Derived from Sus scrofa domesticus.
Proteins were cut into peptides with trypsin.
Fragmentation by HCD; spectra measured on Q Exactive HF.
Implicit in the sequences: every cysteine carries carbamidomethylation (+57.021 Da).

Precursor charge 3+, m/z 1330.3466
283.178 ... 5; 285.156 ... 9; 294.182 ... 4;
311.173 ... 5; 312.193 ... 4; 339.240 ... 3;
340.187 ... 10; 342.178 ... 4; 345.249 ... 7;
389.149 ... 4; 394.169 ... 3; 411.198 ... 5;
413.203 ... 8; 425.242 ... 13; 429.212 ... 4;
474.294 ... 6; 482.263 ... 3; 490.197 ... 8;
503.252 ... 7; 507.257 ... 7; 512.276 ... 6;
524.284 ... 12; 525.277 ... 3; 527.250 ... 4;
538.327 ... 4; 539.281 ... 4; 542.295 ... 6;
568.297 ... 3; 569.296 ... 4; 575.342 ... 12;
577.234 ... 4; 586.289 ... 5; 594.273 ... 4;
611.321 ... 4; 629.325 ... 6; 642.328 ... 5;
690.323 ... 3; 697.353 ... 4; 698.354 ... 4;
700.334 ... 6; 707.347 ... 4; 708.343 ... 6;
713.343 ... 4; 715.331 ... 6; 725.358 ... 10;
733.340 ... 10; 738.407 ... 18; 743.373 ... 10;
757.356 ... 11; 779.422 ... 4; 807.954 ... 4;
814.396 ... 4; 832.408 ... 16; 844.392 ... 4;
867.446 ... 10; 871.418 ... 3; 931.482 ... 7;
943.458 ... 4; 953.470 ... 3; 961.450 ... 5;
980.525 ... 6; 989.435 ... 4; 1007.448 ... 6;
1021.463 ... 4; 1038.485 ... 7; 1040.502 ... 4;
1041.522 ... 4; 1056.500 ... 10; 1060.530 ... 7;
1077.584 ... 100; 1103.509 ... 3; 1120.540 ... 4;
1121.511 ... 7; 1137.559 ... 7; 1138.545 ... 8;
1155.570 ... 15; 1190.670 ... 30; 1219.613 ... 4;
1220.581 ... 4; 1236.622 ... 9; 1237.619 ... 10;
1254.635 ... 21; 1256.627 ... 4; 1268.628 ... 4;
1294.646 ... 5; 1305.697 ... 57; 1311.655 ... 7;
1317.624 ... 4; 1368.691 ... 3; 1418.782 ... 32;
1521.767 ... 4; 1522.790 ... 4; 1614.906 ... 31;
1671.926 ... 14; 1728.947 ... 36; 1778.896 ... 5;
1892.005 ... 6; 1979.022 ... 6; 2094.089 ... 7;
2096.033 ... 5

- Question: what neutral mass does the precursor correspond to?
  It is 3988.018 Da, since (m/z − 1.00728) × 3 gives that value.

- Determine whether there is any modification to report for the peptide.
  No reportable modification.

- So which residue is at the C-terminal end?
  Residue: lysine (K).

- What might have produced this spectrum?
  {"NAVGSISNPSEVVGPITCIDSYGGPVIDLPLEYTEVVK": 0.99}

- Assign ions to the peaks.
  b3 = 285.16, PIT-H2O internal = 294.18, GGPV internal = 311.17, PIT internal = 312.19, PLE internal = 340.19, b4 = 342.18, y3 = 345.25, CID internal = 389.15, b5-H2O = 411.20, PSEV internal = 413.20, PVID internal = 425.24, b5 = 429.21, y4 = 474.29, TCID internal = 490.20, PLEY internal = 503.25, PSEVV internal = 512.28, b6-H2O = 524.28, PVIDL internal = 538.33, b6 = 542.30, PSEVVG internal = 569.30, y5 = 575.34, b7-H2O = 611.32, b7 = 629.33, PITCID internal = 700.33, b8-H2O = 725.36, PLEYTE internal = 733.34, y6 = 738.41, b8 = 743.37, y14 2+ = 807.95, y7 = 867.45, y8 = 980.53, b11-H2O = 1038.49, b11 = 1056.50, y9 = 1077.58, b12-H2O = 1137.56, b12-NH3 = 1138.55, b12 = 1155.57, y10 = 1190.67, b13-H2O = 1236.62, b13-NH3 = 1237.62, b13 = 1254.64, y11 = 1305.70, b14 = 1311.66, y12 = 1418.78, y28-H2O 2+ = 1522.79, y14 = 1614.91, y15 = 1671.93, y16 = 1728.95, y17 = 1892.01, y18 = 1979.02, y19 = 2094.09

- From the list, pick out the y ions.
  y3, y4, y5, y6, y7, y8, y9, y10, y11, y12, y14, y15, y16, y17, y18 and y19.

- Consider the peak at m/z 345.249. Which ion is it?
  The peak at m/z 345.249 is assigned to y3, which represents the last 3 residues (VVK), charge 1+.

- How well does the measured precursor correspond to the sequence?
  With a calculated m/z of 1330.3415, the error comes to +3.8 ppm.

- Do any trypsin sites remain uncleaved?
  No.